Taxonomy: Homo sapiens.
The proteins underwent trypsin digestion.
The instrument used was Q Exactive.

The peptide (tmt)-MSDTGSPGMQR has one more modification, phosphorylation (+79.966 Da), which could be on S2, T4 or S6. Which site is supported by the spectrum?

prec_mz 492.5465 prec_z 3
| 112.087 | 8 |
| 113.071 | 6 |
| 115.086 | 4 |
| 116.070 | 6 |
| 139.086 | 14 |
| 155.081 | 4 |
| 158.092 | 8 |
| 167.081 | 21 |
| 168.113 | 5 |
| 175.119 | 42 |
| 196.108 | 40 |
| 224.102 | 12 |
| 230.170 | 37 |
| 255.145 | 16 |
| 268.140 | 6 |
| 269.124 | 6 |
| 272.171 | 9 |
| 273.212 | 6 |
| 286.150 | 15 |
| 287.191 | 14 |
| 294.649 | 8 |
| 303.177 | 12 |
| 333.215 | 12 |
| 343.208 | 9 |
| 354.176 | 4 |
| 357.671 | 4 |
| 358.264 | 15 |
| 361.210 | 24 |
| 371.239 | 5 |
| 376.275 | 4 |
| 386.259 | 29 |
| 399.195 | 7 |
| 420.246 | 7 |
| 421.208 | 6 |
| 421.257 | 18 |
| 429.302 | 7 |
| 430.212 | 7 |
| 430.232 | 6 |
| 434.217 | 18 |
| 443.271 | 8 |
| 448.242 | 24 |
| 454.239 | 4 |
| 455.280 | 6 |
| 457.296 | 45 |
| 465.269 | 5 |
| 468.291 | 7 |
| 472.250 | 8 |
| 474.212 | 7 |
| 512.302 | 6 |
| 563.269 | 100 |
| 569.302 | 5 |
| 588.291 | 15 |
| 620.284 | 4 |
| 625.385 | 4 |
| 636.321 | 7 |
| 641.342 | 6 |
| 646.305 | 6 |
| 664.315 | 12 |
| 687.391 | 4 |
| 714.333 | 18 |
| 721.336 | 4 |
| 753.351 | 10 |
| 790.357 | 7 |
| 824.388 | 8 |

On the basis of b4 at 664.315 and b5 at 721.336, the site that fits is S6, not T4. Supporting ion data: b2 at 448.242, b3 at 563.269 and b4 at 664.315. Fit: S6, not S2. The modification lies on S6, hence (tmt)-MSDTGS(ph)PGMQR.

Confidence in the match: 99%
Peaks accounted for: b3 (563.269), y1 (175.119), cleaved tag (230.170), b2 (448.242), b1 (361.210), y7-H3PO4 (714.333), y3 (434.217), y5 (588.291), y2-NH3 (286.150), y2 (303.177), b4 (664.315), a1 (333.215), y1-NH3 (158.092), y5++ (294.649), immonium R-NH3 (112.087), a2 (420.246), b6-H3PO4 (790.357), y4-NH3 (474.212), a4 (636.321), b2-H2O (430.232), b4-H2O (646.305), internal PG (155.081), y7-H3PO4++ (357.671), b5 (721.336)